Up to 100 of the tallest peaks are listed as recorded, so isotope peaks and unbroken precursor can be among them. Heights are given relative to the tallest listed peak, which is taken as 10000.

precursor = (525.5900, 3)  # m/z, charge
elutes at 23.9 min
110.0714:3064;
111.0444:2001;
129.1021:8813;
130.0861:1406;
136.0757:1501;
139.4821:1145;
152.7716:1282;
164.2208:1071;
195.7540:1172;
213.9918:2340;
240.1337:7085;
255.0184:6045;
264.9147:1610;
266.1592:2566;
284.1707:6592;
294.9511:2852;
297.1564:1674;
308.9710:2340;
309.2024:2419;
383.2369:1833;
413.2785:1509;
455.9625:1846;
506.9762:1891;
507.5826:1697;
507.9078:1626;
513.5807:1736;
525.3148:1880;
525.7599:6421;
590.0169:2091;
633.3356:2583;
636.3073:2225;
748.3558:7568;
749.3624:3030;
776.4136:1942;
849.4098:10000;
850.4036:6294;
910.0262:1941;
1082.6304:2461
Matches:
1) EKGPQNATDSYVHK as its M+1 isotope, probability 0.90
Chemical formula: C67H104N20O24; Monoisotopic mass: 1572.7532 Da; Cleavages seen: 5 of 13; Protein: Pleiotropic regulator 1 (PLRG1, O43660); Protein's organism: Homo sapiens
Interpreted peaks: imm. H (110.07), y1-H2O (129.10), y1-NH3 (130.09), imm. Y (136.08), b2-H2O (240.13), y2-H2O (266.16), y2 (284.17), b3-H2O (297.16), y3 (383.24), y5 (633.34), b6-H2O (636.31), y6 (748.36), y6 iso1 (749.36), y7 (849.41)

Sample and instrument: Source organism: Homo sapiens. The proteins had been digested by trypsin. Ions fragmented via HCD.